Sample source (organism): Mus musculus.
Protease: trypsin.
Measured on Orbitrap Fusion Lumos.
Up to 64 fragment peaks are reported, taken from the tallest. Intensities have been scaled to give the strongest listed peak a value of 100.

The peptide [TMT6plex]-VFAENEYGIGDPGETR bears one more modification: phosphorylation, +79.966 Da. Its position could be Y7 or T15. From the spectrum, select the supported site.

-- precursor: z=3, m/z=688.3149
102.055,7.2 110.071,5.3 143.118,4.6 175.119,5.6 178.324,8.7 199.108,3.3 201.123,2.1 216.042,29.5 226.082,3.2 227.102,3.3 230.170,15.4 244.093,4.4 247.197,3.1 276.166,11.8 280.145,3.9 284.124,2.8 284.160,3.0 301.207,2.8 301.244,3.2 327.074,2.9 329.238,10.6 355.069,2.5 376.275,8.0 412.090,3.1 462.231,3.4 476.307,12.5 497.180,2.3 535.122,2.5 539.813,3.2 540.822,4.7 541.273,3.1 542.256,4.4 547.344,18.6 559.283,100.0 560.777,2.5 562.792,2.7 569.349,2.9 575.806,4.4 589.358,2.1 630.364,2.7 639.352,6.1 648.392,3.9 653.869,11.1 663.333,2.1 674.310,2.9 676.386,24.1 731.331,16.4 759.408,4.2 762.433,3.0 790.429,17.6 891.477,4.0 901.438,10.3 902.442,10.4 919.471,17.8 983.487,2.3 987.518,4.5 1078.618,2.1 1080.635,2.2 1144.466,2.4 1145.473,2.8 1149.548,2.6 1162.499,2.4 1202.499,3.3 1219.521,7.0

Judged by y2 at 276.166, y5 at 559.283 and y7 at 731.331, the fit is to Y7 and not to T15. So it is Y7: [TMT6plex]-VFAENEY[Phospho]GIGDPGETR.

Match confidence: 0.99
Interpreted peaks:
| m/z | ion |
|---|---|
| 175.119 | y1 |
| 276.166 | y2 |
| 462.231 | y4 |
| 559.283 | y5 |
| 280.145 | y5^2 |
| 674.310 | y6 |
| 731.331 | y7 |
| 901.438 | y9 |
| 1144.466 | y10 |
| 329.238 | b1 |
| 476.307 | b2 |
| 547.344 | b3 |
| 676.386 | b4 |
| 790.429 | b5 |
| 919.471 | b6 |
| 1162.499 | b7 |
| 1219.521 | b8 |
| 541.273 | y5-H2O |
| 542.256 | y5-NH3 |
| 902.442 | b6-NH3 |
| 1145.473 | b7-NH3 |
| 1202.499 | b8-NH3 |
| 301.244 | a1 |
| 648.392 | a4 |
| 762.433 | a5 |
| 891.477 | a6 |
| 226.082 | internal EN-H2O |
| 244.093 | internal EN |
| 284.124 | internal PGE |
| 102.055 | imm E |
| 216.042 | imm Y(ph) |
| 230.170 | whole tag |